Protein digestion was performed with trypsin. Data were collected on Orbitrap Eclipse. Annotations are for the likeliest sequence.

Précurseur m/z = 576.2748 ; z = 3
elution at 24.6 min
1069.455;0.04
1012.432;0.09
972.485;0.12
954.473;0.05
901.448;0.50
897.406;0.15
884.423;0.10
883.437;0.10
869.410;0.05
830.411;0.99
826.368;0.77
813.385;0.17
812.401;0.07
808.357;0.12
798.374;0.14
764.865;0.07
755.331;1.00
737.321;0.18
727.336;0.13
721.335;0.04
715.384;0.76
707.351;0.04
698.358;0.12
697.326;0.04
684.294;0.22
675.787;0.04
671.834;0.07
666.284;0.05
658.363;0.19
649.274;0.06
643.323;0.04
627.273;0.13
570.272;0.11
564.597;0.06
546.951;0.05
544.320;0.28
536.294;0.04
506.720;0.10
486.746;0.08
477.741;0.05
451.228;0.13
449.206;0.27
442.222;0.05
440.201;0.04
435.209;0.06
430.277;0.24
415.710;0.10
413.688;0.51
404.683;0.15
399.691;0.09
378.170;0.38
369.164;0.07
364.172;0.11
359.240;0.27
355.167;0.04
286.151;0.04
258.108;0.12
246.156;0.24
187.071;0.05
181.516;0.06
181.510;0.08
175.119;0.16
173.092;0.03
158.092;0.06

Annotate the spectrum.
175.119 [y(1)+], 246.156 [y(2)+], 359.240 [y(3)+], 430.277 [y(4)+], 544.320 [y(5)+], 658.363 [y(6)+], 715.384 [y(7)+], 830.411 [y(8)+], 415.710 [y(8)++], 901.448 [y(9)+], 451.228 [y(9)++], 972.485 [y(10)+], 486.746 [y(10)++], 721.335 [y(15)++], 286.151 [b(2)+], 627.273 [b(5)+], 684.294 [b(6)+], 755.331 [b(7)+], 378.170 [b(7)++], 826.368 [b(8)+], 413.688 [b(8)++], 897.406 [b(9)+], 449.206 [b(9)++], 1012.432 [b(10)+], 506.720 [b(10)++], 1069.455 [b(11)+], 649.274 [b(13)++], 158.092 [y(1)-NH3+], 698.358 [y(7)-NH3+], 812.401 [y(8)-H2O+], 813.385 [y(8)-NH3+], 883.437 [y(9)-H2O+], 884.423 [y(9)-NH3+], 442.222 [y(9)-H2O++], 954.473 [y(10)-H2O+], 477.741 [y(10)-H2O++], 666.284 [b(6)-H2O+], 737.321 [b(7)-H2O+], 369.164 [b(7)-H2O++], 808.357 [b(8)-H2O+], 404.683 [b(8)-H2O++], 440.201 [b(9)-H2O++], 675.787 [b(14)-H2O++], 727.336 [a(7)+], 798.374 [a(8)+], 869.410 [a(9)+], 570.272 [parent-H2O+++], 187.071 [AD internal], 258.108 [AAD internal]

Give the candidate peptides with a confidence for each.
- EREPDGAAADGNNALAR	0.99